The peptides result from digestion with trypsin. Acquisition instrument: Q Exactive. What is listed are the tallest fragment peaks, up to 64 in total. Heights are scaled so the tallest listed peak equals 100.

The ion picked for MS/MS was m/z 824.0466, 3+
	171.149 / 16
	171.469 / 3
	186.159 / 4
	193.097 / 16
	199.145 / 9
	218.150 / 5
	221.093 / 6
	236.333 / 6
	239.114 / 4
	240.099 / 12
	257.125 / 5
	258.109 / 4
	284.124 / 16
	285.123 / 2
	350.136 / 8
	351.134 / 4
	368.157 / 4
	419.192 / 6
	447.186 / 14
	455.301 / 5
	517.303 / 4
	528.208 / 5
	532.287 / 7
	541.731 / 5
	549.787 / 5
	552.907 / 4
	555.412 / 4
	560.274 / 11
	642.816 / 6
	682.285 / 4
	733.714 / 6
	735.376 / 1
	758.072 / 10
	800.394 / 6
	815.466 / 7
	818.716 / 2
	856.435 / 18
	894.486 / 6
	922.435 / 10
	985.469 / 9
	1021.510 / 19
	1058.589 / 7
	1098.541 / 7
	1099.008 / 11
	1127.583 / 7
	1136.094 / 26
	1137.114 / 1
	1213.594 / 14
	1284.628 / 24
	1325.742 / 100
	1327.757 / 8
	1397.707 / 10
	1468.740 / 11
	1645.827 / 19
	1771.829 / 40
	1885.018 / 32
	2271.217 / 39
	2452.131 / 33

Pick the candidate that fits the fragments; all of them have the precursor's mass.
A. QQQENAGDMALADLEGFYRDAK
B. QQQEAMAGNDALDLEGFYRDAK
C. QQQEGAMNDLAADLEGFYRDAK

The answer is A.

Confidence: 99%
Peaks accounted for: 1771.83: y16; 1284.63: y11; 856.44: y7; 1213.59: y10; 240.10: b2-NH3; 1099.01: y20-NH3^2+; 1468.74: y13; 1397.71: y12; 985.47: y8; 1098.54: y9; 800.39: y14^2+; 642.82: y11^2+; 218.15: y2; 257.13: b2; 549.79: y9^2+; 368.16: b3-NH3; 682.29: b6-NH3; 239.11: b2-H2O
Probably mixed in: GYEFINDIKGGVIPGEYIPAVDKGIQEQLK [z=4] - 221.09: b2; 350.14: b3; 815.47: y7; 1058.59: y9; 1325.74: y12; 1885.02: y17